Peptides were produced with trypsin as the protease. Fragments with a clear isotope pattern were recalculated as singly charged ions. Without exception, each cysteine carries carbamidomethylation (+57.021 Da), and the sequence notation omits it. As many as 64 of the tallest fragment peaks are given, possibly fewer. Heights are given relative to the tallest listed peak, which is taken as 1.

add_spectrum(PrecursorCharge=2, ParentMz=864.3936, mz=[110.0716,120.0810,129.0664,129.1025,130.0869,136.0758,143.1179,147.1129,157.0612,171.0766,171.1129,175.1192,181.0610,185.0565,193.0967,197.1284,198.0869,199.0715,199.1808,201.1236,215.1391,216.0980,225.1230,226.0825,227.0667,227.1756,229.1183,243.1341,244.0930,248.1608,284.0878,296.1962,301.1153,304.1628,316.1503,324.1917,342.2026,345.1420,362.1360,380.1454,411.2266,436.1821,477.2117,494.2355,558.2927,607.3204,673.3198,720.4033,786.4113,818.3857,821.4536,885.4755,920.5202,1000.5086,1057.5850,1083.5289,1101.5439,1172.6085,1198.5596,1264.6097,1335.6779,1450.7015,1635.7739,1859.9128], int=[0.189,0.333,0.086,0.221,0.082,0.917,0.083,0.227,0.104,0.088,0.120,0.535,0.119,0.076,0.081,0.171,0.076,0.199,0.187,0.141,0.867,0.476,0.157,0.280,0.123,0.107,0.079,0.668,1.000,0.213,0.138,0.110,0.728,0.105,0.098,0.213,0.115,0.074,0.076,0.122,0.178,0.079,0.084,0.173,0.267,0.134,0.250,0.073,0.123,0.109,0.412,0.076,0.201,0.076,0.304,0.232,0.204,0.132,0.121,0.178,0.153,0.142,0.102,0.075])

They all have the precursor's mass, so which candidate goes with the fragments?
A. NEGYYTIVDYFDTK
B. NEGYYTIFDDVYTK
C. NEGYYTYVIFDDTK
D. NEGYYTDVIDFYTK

Candidate D. A count of matched b and y ions gives 8 for A, 8 for B, 7 for C and 12 for D.

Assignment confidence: 99%
Fragment assignments: 244.0930 b2; 136.0758 Y immonium; 301.1153 b3; 216.0980 a2; 120.0810 F immonium; 226.0825 b2-18; 558.2927 y4; 673.3198 y5; 1083.5289 y9-18; 147.1129 y1; 129.1025 y1-18; 248.1608 y2; 1101.5439 y9; 411.2266 y3; 1264.6097 y10; 201.1236 int ID-28; 284.0878 b3-17; 227.0667 b2-17; 786.4113 y6; 380.1454 int YTD; 316.1503 int TDV; 130.0869 y1-17; 229.1183 int ID; 362.1360 int YTD-18; 1000.5086 y8; 885.4755 y7